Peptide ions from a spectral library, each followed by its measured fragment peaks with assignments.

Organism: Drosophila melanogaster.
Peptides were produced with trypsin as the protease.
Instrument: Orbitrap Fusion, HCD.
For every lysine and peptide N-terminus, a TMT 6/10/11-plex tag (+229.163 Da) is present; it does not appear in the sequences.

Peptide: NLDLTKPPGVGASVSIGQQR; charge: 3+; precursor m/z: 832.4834
175.119 | 19 (y1)
230.170 | 100 (cleaved tag)
344.212 | 36 (b1)
376.275 | 16
429.301 | 9 (a2)
447.312 | 8
457.296 | 11 (b2)
488.256 | 8 (y4)
558.361 | 29
572.323 | 71 (b3)
572.359 | 60 (b6++)
605.380 | 17
676.866 | 24 (y14++)
677.367 | 25 (y14++ iso1)
685.406 | 19 (b4)
688.372 | 12 (y6)
697.922 | 12 (b9++)
698.424 | 16 (b9++ iso1)
733.960 | 10
747.957 | 10
786.453 | 20 (b5)
803.480 | 15
826.811 | 9 (precursor-NH3+++)
855.501 | 14 (y15++)
874.472 | 11 (y8)
948.553 | 11
962.559 | 11 (y17++)
963.062 | 22 (y17++ iso1)
986.585 | 13
988.592 | 12
1002.530 | 33 (y10)
1143.710 | 12 (b6)
1158.619 | 13 (y12)
1169.656 | 18
1170.156 | 33
1255.672 | 27 (y13)
1256.675 | 29 (y13 iso1)
1335.708 | 11 (y14-NH3)
1352.724 | 75 (y14)
1353.727 | 86 (y14 iso1)
Probability: 99%

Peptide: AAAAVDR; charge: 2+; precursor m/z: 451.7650
136.075 | 4
157.108 | 3 (y1-H2O)
158.092 | 18 (y1-NH3)
175.118 | 100 (y1)
176.159 | 4
186.152 | 5
188.159 | 7
214.118 | 4 (int(AAA))
230.169 | 62 (cleaved tag)
248.180 | 24
255.144 | 9
272.171 | 74
273.118 | 9 (y2-NH3)
273.211 | 12 (a1)
301.206 | 13 (b1)
344.248 | 4 (a2)
372.186 | 4 (y3-NH3)
372.243 | 13 (b2)
376.274 | 12
386.296 | 6
414.290 | 10
415.249 | 3
443.280 | 26 (b3)
472.270 | 8
486.321 | 5 (a4)
514.317 | 43 (b4)
515.337 | 4
529.279 | 5
531.288 | 4 (y5)
558.380 | 4
559.383 | 4
585.353 | 3
602.324 | 8 (y6)
613.385 | 8 (b5)
630.364 | 26
673.360 | 5
728.412 | 11 (b6)
744.398 | 14
745.396 | 27
747.404 | 24
Probability: 99%

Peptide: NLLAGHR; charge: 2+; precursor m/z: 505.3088
120.081 | 11
136.075 | 8
158.092 | 6 (y1-NH3)
175.119 | 30 (y1)
188.159 | 5
230.170 | 70 (cleaved tag)
233.164 | 9
248.180 | 36
270.178 | 10
273.212 | 6
301.206 | 7
344.212 | 10 (b1)
357.205 | 16
357.540 | 7
376.275 | 100
415.249 | 8
430.285 | 6
438.270 | 27
438.771 | 36
454.260 | 7
456.275 | 5
457.296 | 11 (b2)
463.306 | 22
473.260 | 6
487.307 | 23
496.794 | 8 (precursor-NH3++)
500.265 | 33
534.343 | 6
535.304 | 12
570.380 | 11 (b3)
573.317 | 5
641.417 | 10 (b4)
696.386 | 8
698.438 | 15 (b5)
721.392 | 5
750.418 | 10
807.502 | 5
851.485 | 8
852.484 | 13
854.491 | 11
Probability: 98%

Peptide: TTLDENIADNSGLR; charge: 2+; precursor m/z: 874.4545
158.092 | 10 (y1-NH3)
175.119 | 32 (y1)
176.159 | 7
188.159 | 7
230.170 | 51 (cleaved tag)
287.191 | 8
303.222 | 16 (a1)
331.217 | 27 (b1)
345.224 | 7 (y3)
388.238 | 6
404.270 | 7 (a2)
432.266 | 20 (b2)
517.353 | 7 (a3)
529.272 | 14 (y5-NH3)
545.348 | 13 (b3)
546.298 | 100 (y5)
660.375 | 54 (b4)
661.327 | 8 (y6)
732.362 | 12 (y7)
789.417 | 20 (b5)
845.446 | 7 (y8)
852.942 | 8
865.948 | 14 (precursor-NH3++)
903.460 | 43 (b6)
959.489 | 15 (y9)
1016.544 | 14 (b7)
1087.581 | 7 (b8)
1088.529 | 34 (y10)
1202.607 | 15 (b9)
1203.555 | 9 (y11)
1204.554 | 11 (y11 iso1)
1316.643 | 9 (b10)
1317.646 | 10 (b10 iso1)
1417.688 | 10 (y13)
1418.692 | 13 (y13 iso1)
1519.739 | 7
1573.756 | 7
1589.772 | 7
1590.774 | 23
1591.775 | 27
Probability: 99%

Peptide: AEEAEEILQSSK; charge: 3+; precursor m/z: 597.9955
175.119 | 2
199.180 | 2
201.087 | 2 (int(EA))
230.170 | 12 (cleaved tag)
232.157 | 2 (y2++)
241.081 | 3 (int(EE-H2O))
242.149 | 4 (int(LQ))
248.180 | 2
259.092 | 3 (int(EE))
301.207 | 3 (b1)
330.697 | 6 (y4-H2O++)
376.275 | 17 (y1)
380.189 | 1
430.249 | 4 (b2)
445.296 | 1 (y2-H2O)
463.307 | 26 (y2)
514.318 | 1
531.297 | 2 (a3)
532.328 | 3 (y3-H2O)
550.339 | 52 (y3)
559.291 | 15 (b3)
565.862 | 2
602.334 | 2 (a4)
612.318 | 1 (b4-H2O)
630.328 | 22 (b4)
643.359 | 2
660.387 | 6 (y4-H2O)
661.370 | 14 (y4-NH3)
678.397 | 30 (y4)
731.376 | 5 (a5)
756.444 | 3
759.371 | 39 (b5)
791.481 | 11 (y5)
860.419 | 13 (a6)
870.403 | 2 (b6-H2O)
887.411 | 2
888.413 | 100 (b6)
973.503 | 4 (a7)
1001.497 | 25 (b7)
1114.580 | 4 (b8)
Probability: 99%

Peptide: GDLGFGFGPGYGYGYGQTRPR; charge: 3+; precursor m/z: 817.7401
120.081 | 60 (immonium F)
136.076 | 52 (immonium Y)
155.082 | 19 (int(GP))
175.119 | 31 (y1)
193.097 | 12
212.103 | 18 (int(GPG))
230.170 | 100 (cleaved tag)
248.181 | 12
272.171 | 33 (y2)
330.233 | 12
343.254 | 11
347.171 | 13
376.276 | 31
402.218 | 56 (b2)
477.209 | 36
515.302 | 21 (b3)
523.343 | 14
572.324 | 54 (b4)
646.412 | 10
691.397 | 24 (a5)
697.373 | 16 (y6-NH3)
705.379 | 27
719.393 | 32 (b5)
736.859 | 20
764.867 | 12 (y14++)
776.414 | 78 (b6)
786.970 | 12
895.487 | 26 (a7)
917.459 | 27 (y8-NH3)
923.482 | 36 (b7)
980.504 | 54 (b8)
1025.502 | 12 (y19++)
1026.000 | 22 (y19++ iso1)
1134.574 | 12 (b10)
1135.578 | 13 (b10 iso1)
1137.543 | 27 (y10-NH3)
1138.546 | 32 (y10-NH3 iso1)
1147.539 | 16
1148.041 | 30
1155.568 | 12
Probability: 99%